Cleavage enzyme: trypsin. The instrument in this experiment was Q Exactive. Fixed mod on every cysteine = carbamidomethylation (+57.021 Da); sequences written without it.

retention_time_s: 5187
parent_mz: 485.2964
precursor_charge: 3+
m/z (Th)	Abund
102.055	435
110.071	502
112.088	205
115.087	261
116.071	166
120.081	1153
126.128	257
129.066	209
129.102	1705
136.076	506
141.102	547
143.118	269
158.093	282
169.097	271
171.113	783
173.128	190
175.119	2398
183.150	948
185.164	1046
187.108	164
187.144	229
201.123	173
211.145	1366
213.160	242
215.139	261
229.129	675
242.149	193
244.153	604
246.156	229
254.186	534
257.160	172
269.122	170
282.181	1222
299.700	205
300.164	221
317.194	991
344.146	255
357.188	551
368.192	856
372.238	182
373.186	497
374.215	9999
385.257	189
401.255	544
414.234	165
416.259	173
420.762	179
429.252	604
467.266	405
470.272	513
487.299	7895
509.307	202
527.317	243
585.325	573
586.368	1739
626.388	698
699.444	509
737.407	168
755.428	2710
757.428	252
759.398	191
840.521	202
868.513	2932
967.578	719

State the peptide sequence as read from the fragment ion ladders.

The precursor sits at m/z 485.2964 with charge 3+, so the neutral mass is 1452.867 Da.

y series from the C-terminal end, starting value H2O + H+ (19.018):
y1 175.119: +156.101 = R
y2 246.156: +71.037 = A
y3 317.194: +71.038 = A
y4 374.215: +57.021 = G
y5 487.299: +113.084 = L/I
y6 586.368: +99.069 = V
y7 699.444: +113.076 = L/I
What remains between the final y ion and the whole peptide (MH+)? 754.43 = an unassigned stretch

b ions in order from the N-terminus, measured from a proton (1.007):
b2 171.113: +170.106 = a mass that would fit A + V, or G + L/I
b(n) 527.317: +356.204 = an unassigned stretch
b(n) 626.388: +99.071 = V
b(n) 755.428: +129.040 = E
b(n) 868.513: +113.085 = L/I
b(n) 967.578: +99.065 = V

Together the steps give [gap 170.106][gap 356.204]VELVLGAAR, with each open stretch written as its mass. Leu and Ile weigh the same, so both are written L.

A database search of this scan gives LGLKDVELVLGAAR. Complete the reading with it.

170.106 = LG (calculated 170.106)
356.204 = LKD (calculated 356.206)
Total: 1452.866 Da calculated, 1452.867 Da from the precursor.

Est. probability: 0.99
Ion assignments:
ion	m/z
y1	175.119
y2	246.156
y3	317.194
y4	374.215
y5	487.299
y5++	244.153
y6	586.368
y7	699.444
b2	171.113
b5	527.317
b6	626.388
b7	755.428
b8	868.513
b9	967.578
y1-NH3	158.093
y2-NH3	229.129
y3-NH3	300.164
y4-NH3	357.188
y5-NH3	470.272
b5-H2O	509.307
a2	143.118
a8	840.521
int. GA	129.066
int. LV-CO	185.164
int. LV	213.160
int. LGA	242.149
int. DVE	344.146
int. GLKD	414.234
imm E	102.055
imm R-NH3	112.088